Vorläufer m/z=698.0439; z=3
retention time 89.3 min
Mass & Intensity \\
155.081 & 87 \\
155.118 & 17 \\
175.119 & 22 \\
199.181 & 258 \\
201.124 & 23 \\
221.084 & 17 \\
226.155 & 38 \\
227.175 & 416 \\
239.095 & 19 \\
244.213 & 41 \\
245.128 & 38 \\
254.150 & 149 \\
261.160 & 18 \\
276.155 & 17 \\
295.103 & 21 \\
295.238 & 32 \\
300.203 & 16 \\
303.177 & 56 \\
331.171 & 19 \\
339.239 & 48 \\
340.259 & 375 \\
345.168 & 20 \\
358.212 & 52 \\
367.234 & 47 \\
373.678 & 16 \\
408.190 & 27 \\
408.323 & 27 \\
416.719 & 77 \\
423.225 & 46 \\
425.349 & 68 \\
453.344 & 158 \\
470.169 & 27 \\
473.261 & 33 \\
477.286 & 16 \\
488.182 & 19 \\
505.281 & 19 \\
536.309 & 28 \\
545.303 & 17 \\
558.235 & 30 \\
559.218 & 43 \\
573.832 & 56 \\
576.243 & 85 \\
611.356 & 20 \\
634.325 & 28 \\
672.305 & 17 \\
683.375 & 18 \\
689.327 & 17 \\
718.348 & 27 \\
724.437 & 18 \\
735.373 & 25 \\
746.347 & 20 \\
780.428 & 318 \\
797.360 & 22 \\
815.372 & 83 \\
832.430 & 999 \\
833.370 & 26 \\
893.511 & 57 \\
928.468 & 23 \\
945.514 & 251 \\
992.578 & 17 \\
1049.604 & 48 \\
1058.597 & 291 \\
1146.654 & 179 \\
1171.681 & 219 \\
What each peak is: 276.155 (y2 +EK), 423.225 (y3 +F), 536.309 (y4 +L), 683.375 (y5 +F), 780.428 (y6 +P), 893.511 (y7 +I), 992.578 (y8 +V), 1049.604 (y9 +G), 1146.654 (y10 +P), 573.832 (y10²⁺), 576.243 (b6), 689.327 (b7 +L), 746.347 (b8 +G), 833.370 (b9 +S), 488.182 (b5-NH3), 558.235 (b6-H2O), 559.218 (b6-NH3), 672.305 (b7-NH3), 815.372 (b9-H2O), 254.150 (PGV internal), 358.212 (IPF internal), 367.234 (LPGV internal), 505.281 (PFLF internal), 611.356 (PGVIPF internal), 634.325 (PFLFE internal)
Assignment: QAASM(+15.99)ALGSLPGVIPFLFEK [99%]
Precursor mass error: +1.2 ppm
Cleavages seen: 13 of 19
From protein: Putative transcription enhancer protein (EHI_140650, C4M3N7)
Protein positions: 847-866
Taxon: Entamoeba histolytica

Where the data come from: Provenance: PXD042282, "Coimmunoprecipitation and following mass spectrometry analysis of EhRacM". In terms of species, the sample is from Entamoeba histolytica HM-1:IMSS. Sample details: strain: HM-1:IMSS; material: trophozoites; genotype: empty vector (pEhEx-HA mock); treatment: DSP crosslinking; medium: BIS medium; extract: anti-HA co-immunoprecipitation eluate. The digesting enzyme was trypsin. Note that the instrument was Orbitrap Fusion Lumos.